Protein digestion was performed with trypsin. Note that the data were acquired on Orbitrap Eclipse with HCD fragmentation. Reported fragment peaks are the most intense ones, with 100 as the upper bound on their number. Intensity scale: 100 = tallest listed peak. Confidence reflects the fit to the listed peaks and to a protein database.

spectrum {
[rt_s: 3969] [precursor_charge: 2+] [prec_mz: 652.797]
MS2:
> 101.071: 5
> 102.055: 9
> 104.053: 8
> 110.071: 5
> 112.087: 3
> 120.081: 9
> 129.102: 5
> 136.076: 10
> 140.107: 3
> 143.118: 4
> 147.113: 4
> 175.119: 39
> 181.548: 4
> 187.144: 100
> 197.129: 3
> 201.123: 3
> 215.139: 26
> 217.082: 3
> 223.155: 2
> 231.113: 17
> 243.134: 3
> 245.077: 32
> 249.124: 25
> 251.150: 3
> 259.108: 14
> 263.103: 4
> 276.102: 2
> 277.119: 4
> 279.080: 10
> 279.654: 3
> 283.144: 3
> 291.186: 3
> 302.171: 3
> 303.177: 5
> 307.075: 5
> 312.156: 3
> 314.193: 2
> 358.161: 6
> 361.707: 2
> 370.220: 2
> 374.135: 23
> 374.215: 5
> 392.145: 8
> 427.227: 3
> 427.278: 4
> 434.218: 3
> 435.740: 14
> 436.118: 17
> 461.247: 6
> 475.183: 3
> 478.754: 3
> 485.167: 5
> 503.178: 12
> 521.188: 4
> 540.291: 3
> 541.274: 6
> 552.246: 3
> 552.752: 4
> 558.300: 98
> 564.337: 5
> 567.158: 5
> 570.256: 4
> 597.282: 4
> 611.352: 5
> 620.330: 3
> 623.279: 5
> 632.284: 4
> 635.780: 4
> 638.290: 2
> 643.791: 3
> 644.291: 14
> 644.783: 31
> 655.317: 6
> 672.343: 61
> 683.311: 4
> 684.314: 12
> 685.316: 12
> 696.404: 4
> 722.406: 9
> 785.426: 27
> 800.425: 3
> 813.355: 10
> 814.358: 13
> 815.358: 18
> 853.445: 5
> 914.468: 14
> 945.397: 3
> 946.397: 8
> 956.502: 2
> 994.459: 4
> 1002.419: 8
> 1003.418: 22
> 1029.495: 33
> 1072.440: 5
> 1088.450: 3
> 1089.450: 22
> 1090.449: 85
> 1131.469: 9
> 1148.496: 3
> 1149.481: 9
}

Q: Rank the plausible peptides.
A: TLSGMC[Carbamidomethyl]SGHQAR
Conf.: confident
Could also be: n/a

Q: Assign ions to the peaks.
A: 187.144: a2 | 1090.449: y10 | 175.119: y1 | 215.139: b2 | 1003.418: y9 | 815.358: y7 | 104.053: imm(M) | 946.397: y8 | 110.071: imm(H) | 374.215: y3 | 101.071: imm(Q) | 1072.440: y10-H2O | 643.791: p-H2O 2+ | 112.087: imm(R-NH3) | 302.171: b3 | 197.129: b2-H2O | 276.102: internal-SGM
Likely co-fragmented peptide: EFDELNPSAQR (2+), giving 277.119: b2 | 303.177: y2 | 392.145: b3 | 461.247: y4 | 521.188: b4 | 558.300: y5 | 672.343: y6 | 785.426: y7 | 914.468: y8 | 1029.495: y9